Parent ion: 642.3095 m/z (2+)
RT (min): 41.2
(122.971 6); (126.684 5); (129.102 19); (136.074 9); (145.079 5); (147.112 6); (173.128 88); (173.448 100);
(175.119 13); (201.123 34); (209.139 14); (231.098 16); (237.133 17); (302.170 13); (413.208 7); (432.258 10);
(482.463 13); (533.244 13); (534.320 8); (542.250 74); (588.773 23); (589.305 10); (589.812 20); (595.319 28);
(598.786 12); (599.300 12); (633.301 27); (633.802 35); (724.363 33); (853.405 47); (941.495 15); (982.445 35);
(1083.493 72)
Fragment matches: 136.07 immonium Y; 173.13 a2; 175.12 y1; 201.12 b2; 231.10 int. TE; 302.17 b3; 432.26 y3; 533.24 y8-H2O 2+; 542.25 y8 2+; 595.32 y4; 598.79 y9 2+; 633.30 p-H2O 2+; 633.80 p-H2O 2+ M+1; 724.36 y5; 853.41 y6; 982.45 y7; 1083.49 y8
Match: SLTEEEYKER (0.99)
Mods: none
Calculated mass: 1282.6041 Da
Protein: Polyphosphate:AMP phosphotransferase (pap, A0AA41FB49)
Residues: 270-279
Neutral mass: 1282.604 Da

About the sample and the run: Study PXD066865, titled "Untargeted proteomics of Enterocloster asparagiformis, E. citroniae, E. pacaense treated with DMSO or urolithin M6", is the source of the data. The sample: material: cell lysate; treatment: vehicle (DMSO); time: 4 h. Digest: trypsin. The mass spectrometer was Orbitrap Fusion.